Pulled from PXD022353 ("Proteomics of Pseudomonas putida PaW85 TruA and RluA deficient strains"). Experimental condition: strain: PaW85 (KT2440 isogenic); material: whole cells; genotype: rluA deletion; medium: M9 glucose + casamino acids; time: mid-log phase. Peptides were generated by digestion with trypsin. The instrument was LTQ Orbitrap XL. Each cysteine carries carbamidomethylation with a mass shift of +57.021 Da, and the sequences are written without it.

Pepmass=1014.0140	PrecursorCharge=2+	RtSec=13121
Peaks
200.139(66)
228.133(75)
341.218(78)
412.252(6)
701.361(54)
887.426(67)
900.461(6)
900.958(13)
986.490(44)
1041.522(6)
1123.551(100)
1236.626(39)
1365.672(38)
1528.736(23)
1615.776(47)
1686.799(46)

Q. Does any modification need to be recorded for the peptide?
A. None to report.

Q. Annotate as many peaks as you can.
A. 701.36 y5, 887.43 y7, 986.49 y8, 1123.55 y9, 1236.63 y10, 1365.67 y11, 1528.74 y12, 1615.78 y13, 1686.80 y14, 900.46 y15++, 228.13 b2, 341.22 b3, 412.25 b4, 1041.52 b9, 200.14 a2

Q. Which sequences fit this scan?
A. NLLASYEIHVADYYLSR (confidence 0.99)

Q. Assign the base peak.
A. The peak at m/z 1123.551 is assigned to y9, which represents the last 9 residues (HVADYYLSR), charge 1+.